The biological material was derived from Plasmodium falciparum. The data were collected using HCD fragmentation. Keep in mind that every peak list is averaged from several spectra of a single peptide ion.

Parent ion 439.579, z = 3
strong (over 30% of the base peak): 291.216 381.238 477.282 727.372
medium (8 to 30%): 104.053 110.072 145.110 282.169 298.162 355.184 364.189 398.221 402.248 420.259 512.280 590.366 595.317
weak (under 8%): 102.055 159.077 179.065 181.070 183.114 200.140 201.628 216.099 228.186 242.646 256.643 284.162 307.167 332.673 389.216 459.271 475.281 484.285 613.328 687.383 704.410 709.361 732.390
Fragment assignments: 477.282 is y3, 291.216 is y1, 727.372 is b5, 381.238 is b2, 145.110 is whole tag, 282.169 is b1, 420.259 is y2, 595.317 is b4-18, 512.280 is b3, 298.162 is b4-18^2, 402.248 is y2-18, 104.053 is imm. M, 364.189 is b5^2, 590.366 is y4, 355.184 is b5-18^2, 110.072 is imm. H, 709.361 is b5-18, 216.099 is int(TN), 459.271 is y3-18, 102.055 is imm. E, 307.167 is b4^2, 256.643 is b3^2, 613.328 is b4, 201.628 is y2-18^2, 484.285 is a3, 687.383 is y5-17, 704.410 is y5
Assignment: (itraq4)-HVMTNLGEK(itraq4)
Estimated confidence: firm
Runners-up: -
Matched intensity: 88%
Cleavages seen: 8 of 8
Protein match: Calmodulin (CAM, P62203)
Location: 108-116